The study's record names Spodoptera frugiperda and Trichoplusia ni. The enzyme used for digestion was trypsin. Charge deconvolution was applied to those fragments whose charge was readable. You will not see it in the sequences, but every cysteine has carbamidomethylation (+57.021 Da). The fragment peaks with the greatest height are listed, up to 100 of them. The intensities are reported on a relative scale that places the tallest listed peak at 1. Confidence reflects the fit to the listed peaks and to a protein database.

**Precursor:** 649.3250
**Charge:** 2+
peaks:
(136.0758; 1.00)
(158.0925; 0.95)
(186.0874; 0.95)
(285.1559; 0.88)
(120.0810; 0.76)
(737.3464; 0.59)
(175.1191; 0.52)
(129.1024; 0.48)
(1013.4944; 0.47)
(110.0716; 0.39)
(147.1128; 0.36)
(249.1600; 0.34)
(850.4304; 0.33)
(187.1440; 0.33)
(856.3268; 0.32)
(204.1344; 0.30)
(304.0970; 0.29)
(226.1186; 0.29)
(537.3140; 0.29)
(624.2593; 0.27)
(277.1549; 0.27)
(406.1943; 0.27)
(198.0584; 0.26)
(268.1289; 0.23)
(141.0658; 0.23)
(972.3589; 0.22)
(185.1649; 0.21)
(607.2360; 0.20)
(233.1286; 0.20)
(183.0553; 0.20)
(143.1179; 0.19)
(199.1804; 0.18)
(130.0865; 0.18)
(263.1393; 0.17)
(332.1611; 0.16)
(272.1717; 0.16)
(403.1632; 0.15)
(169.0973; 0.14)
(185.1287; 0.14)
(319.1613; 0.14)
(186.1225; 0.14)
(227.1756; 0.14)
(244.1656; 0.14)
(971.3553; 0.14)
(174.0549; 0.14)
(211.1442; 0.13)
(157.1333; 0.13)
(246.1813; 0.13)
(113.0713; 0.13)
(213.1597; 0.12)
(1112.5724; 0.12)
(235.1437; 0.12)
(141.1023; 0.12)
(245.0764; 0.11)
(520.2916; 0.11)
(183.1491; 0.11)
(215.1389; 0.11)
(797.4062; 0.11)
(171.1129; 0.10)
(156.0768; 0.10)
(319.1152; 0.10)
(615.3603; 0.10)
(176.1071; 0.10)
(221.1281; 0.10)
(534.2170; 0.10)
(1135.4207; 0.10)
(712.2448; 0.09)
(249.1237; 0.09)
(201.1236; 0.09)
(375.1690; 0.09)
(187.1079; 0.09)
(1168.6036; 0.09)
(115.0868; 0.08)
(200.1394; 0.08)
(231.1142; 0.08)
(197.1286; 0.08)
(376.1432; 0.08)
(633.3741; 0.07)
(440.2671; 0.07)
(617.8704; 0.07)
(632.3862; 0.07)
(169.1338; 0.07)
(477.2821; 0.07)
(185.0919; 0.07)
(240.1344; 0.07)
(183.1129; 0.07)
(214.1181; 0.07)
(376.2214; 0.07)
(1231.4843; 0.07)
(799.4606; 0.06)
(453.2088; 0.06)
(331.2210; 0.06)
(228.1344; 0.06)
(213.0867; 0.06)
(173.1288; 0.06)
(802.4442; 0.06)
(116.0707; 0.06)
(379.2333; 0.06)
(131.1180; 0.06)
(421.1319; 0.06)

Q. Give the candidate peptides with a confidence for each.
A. NAVYILW[Dioxidation]SDGK
ID confidence: strong, 90%

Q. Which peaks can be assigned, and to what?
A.
147.1128  y1
204.1344  y2
319.1613  y3
406.1943  y4
624.2593  y5
737.3464  y6
850.4304  y7
1013.4944  y8
1112.5724  y9
186.0874  b2
285.1559  b3
129.1024  y1-H2O
130.0865  y1-NH3
186.1225  y2-H2O
187.1079  y2-NH3
607.2360  y5-NH3
268.1289  b3-NH3
158.0925  a2
376.2214  int(VYI)
534.2170  int(LW[Dioxidation]SD)
136.0758  imm Y

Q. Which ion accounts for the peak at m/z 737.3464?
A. m/z 737.3464 is due to y6, that is, the last 6 residues (LWSDGK), charge 1+.

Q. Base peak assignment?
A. The peak at m/z 136.0758 is imm Y: the immonium ion of tyrosine.

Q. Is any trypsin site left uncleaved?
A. It has none.